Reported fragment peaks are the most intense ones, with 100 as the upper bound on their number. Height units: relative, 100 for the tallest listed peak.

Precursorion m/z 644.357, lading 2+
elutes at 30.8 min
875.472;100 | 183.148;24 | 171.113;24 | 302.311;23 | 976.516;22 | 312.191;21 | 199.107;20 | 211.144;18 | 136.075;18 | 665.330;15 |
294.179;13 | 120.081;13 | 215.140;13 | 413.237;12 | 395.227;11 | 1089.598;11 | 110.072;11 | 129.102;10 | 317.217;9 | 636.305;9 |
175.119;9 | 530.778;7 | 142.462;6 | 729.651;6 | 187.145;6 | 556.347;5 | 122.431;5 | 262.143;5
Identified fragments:
136.075,immonium Y
171.113,a2
175.119,y1
183.148,int. PL-28
187.145,int. LT-28
199.107,b2
211.144,int. PL
215.140,int. LT
294.179,b3-18
312.191,b3
395.227,b4-18
413.237,b4
665.330,y6
875.472,y8
976.516,y9
1089.598,y10
Candidate: TPLTPLANAYAR
Reliability: 90%
PTMs: none
Calculated monoisotopic mass: 1286.6983 Da
Intensity explained: 75%
Cleavages seen: 5 of 11
Protein match: MGS-like domain-containing protein (G6F51_009584, A0A9P7C6K8)
Taxon: Rhizopus oryzae
Order not shown by the fragments: T1-P2, P5-L6, A7-A11

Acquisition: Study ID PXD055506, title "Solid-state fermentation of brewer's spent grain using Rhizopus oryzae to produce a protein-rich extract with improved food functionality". Organisms in this study: Hordeum vulgare and Rhizopus arrhizus. Enzyme used for proteolysis: trypsin. The fragmentation method was HCD, and the measurements were made on Q Exactive HF.